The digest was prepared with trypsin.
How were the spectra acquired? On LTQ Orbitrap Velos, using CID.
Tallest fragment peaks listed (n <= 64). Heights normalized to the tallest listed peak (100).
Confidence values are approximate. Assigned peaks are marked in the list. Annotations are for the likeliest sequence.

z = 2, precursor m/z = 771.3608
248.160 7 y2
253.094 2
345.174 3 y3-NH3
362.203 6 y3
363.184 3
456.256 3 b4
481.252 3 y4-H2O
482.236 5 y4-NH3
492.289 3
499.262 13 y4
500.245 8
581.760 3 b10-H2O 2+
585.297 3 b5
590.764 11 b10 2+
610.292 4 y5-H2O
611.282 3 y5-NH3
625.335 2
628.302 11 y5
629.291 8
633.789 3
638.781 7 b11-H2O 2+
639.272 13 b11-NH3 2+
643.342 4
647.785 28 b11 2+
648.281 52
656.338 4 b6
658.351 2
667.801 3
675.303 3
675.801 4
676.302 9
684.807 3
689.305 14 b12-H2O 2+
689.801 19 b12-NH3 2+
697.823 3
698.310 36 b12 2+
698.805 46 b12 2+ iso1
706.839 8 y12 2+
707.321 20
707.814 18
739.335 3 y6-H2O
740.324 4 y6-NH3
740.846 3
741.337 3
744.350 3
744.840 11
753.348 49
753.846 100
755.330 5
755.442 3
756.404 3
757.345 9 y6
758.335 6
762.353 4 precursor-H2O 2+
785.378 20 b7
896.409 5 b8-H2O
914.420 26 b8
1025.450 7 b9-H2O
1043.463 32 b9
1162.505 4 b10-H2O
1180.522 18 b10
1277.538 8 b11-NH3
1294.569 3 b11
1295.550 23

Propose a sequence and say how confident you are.
EAVRQ[+0.9840]AEEEHNTK
Probability correct: 98%

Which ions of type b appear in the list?
b4, b5, b6, b7, b8, b9, b10, b11 and b12.

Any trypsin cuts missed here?
The chain stayed uncut after R4, which makes 1.

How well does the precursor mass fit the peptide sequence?
By calculation the m/z is 771.3632, which means an error of -3.1 ppm.